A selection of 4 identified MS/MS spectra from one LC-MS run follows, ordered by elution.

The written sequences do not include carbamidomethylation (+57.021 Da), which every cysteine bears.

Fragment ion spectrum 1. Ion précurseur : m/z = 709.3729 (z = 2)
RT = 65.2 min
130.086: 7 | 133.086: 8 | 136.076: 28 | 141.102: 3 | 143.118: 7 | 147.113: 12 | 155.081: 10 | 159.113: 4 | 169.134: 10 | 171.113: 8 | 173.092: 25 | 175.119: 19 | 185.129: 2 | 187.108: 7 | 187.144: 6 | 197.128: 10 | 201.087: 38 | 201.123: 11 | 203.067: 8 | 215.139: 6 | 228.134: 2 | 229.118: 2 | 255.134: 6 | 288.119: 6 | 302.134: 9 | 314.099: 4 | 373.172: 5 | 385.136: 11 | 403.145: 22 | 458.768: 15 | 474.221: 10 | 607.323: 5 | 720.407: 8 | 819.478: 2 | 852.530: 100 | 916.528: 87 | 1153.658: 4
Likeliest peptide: AESDVPVIM(+15.99)LTAR - 99%
Mods: oxidation on M9
Theoretical neutral mass: 1416.7283 Da
Ions assigned:
852.53,y8-CH4SO+
916.53,y8+
201.09,b2+
173.09,a2+
403.15,b4+
175.12,y1+
458.77,y8++
385.14,b4-H2O+
197.13,int(VP)
169.13,int(VP-CO)
302.13,int(SDV)
720.41,y6+
203.07,int(SD)
215.14,int(LT)
187.14,int(LT-CO)
288.12,b3+
607.32,y5+
1153.66,y11-CH4SO+
819.48,y7+

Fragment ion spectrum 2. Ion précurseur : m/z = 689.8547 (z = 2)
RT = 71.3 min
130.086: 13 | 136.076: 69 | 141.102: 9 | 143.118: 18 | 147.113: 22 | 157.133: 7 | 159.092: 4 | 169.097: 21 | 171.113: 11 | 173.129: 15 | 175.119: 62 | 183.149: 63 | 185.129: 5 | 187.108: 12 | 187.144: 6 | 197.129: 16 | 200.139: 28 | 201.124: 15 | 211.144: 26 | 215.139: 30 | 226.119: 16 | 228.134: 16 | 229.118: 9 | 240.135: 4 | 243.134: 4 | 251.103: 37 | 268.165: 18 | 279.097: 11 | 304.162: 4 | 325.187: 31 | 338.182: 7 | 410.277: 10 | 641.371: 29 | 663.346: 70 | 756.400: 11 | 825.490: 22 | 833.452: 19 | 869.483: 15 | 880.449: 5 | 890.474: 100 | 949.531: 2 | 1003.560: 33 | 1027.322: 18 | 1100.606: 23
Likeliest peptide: DYPLGGIPVEYR - 98%
Mods: none
Theoretical neutral mass: 1377.6929 Da
Ions assigned:
890.47,y8+
663.35,y5+
136.08,Imm-Y
183.15,int(PL-CO)
175.12,y1+
251.10,a2+
1003.56,y9+
325.19,int(PLGG)
211.14,int(PL)
1100.61,y10+
833.45,y7+
268.17,int(PLG)
143.12,int(LG-CO)
197.13,int(PV)
228.13,int(LGG)
201.12,int(VE-CO)
279.10,b2+
171.11,int(LG)
229.12,int(VE)
338.18,y2+

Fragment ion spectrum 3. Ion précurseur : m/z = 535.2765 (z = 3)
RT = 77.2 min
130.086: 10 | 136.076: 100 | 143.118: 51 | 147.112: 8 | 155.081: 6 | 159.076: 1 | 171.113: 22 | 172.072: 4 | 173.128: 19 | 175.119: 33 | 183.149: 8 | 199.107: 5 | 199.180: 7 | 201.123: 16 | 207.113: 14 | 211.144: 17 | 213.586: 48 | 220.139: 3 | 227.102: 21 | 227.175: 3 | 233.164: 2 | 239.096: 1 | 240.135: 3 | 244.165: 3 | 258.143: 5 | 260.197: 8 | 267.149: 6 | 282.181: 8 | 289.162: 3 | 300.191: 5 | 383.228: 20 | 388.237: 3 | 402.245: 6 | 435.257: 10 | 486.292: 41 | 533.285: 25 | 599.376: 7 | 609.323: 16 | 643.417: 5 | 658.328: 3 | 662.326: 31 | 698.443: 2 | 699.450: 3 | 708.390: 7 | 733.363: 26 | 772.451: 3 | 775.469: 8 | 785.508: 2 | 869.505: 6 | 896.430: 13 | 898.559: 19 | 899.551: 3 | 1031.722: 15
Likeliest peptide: PIATPEVYAEMLNR - 99%
Mods: none
Theoretical neutral mass: 1602.8076 Da
Ions assigned:
136.08,Imm-Y
175.12,y1+
662.33,y5+
733.36,y6+
533.29,y4+
171.11,int(TP-CO)
227.10,int(PE)
383.23,b4+
211.14,b2+
609.32,b6+
896.43,y7+
282.18,b3+
183.15,a2+
708.39,b7+
402.25,y3+
267.15,y4++
199.11,int(TP)
289.16,y2+

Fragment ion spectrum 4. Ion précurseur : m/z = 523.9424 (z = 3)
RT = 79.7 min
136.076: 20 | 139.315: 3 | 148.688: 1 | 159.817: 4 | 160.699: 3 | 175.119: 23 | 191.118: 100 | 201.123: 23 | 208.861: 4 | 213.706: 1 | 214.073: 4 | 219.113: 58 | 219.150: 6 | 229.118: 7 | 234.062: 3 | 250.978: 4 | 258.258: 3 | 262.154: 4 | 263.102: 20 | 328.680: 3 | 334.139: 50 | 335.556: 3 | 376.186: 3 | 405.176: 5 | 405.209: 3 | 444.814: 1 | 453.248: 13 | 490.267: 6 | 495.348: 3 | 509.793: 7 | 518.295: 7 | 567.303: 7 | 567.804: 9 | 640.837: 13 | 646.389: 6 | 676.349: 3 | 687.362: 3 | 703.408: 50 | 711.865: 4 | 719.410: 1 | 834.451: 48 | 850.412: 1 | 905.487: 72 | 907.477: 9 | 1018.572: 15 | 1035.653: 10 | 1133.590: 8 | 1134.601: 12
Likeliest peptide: FAAFDIAMGKLTER - 99%
Mods: none
Theoretical neutral mass: 1568.8021 Da
Ions assigned:
191.12,a2+
905.49,y8+
219.11,b2+
334.14,int(AFD)
703.41,y6+
834.45,y7+
201.12,int(DI-CO)
175.12,y1+
263.10,int(FD)
1018.57,y9+
640.84,y11++
453.25,y8++
567.80,y10++ iso1
1133.59,y10+
229.12,int(DI)
567.30,y10++
518.30,y4+
509.79,y9++
646.39,y5+
405.18,int(AAFD)
262.15,a3+
376.19,int(FDI)
405.21,y3+
676.35,y12++

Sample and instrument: Digestion was done with trypsin. The experiment used Q Exactive as its mass spectrometer.